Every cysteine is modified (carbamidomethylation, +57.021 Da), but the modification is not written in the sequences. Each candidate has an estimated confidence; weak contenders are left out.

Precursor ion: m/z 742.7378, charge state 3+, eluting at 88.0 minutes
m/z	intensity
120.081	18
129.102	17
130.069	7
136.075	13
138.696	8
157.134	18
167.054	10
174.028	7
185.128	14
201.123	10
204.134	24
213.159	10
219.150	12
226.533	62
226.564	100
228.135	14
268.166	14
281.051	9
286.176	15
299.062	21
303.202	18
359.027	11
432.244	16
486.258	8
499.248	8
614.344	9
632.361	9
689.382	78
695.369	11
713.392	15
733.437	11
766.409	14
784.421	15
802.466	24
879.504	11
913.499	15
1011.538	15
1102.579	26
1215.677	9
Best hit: LATLGGAEALNLGDQIGSIEVGK, probability 99%
Calculated mass: 2225.1903 Da | Precursor mass error: +0.6 ppm | Cleavages seen: 11 of 22 | Protein: Amidohydrolase-related domain-containing protein (FOMPIDRAFT_85725, S8E1X4) | Position in protein: 361-383 | Measured neutral mass: 2225.192 Da | Residues the ladder does not order: L1-A2, L4-A9, L10-N11, G13-Q15, S18-I19, G22-K23
Assigned peaks:
120.081	18	?
129.102	17	y1-H2O
130.069	7	?
136.075	13	?
138.696	8	?
157.134	18	a2
167.054	10	?
174.028	7	?
185.128	14	b2
201.123	10	int(SI)
204.134	24	y2
213.159	10	?
219.150	12	?
226.533	62	?
226.564	100	?
228.135	14	int(LN)
268.166	14	b3-H2O
281.051	9	?
286.176	15	b3
299.062	21	?
303.202	18	y3
359.027	11	?
432.244	16	y4
486.258	8	?
499.248	8	?
614.344	9	y6-H2O
632.361	9	y6
689.382	78	y7
695.369	11	b8-H2O
713.392	15	?
733.437	11	?
766.409	14	b9-H2O
784.421	15	b9
802.466	24	y8
879.504	11	?
913.499	15	y9-NH3
1011.538	15	b11
1102.579	26	y11
1215.677	9	?

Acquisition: The biological source of the sample is Fomitopsis pinicola. Protein digestion was performed with trypsin. Instrument: Orbitrap Exploris 480.